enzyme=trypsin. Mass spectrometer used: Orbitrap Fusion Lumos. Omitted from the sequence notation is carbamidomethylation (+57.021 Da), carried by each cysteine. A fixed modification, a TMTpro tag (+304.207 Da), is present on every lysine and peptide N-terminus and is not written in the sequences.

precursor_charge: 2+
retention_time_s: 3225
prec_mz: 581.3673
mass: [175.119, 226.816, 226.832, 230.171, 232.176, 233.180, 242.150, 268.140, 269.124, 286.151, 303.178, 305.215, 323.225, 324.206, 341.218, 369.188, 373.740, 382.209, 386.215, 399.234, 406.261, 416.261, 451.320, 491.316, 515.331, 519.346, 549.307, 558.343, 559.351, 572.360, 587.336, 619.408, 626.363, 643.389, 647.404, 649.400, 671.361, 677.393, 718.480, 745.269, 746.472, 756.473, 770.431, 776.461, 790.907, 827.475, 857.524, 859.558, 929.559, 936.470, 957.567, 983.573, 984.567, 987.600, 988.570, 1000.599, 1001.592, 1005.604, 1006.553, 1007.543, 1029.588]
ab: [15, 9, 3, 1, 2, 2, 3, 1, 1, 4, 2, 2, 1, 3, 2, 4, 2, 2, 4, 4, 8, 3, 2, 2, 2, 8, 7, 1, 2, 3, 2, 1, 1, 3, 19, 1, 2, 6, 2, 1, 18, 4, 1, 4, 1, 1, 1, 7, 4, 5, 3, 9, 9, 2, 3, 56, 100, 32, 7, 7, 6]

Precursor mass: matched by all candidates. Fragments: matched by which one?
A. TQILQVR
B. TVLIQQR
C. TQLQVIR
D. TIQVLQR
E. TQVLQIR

It's D: TIQVLQR. b and y ions matched to peaks: 6 for A, 6 for B, 6 for C, 11 for D and 6 for E.

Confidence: 0.99
Peak labels:
  175.119 y1+ +R
  303.178 y2+ +Q
  416.261 y3+ +L
  515.331 y4+ +V
  643.389 y5+ +Q
  756.473 y6+ +I
  406.261 b1+ +T
  519.346 b2+ +I
  647.404 b3+ +Q
  746.472 b4+ +V
  859.558 b5+ +L
  286.151 y2-NH3+
  399.234 y3-NH3+
  626.363 y5-NH3+
  619.408 a3+
  718.480 a4+
  572.360 p-H2O++
  341.218 internal IQV
  305.215 whole tag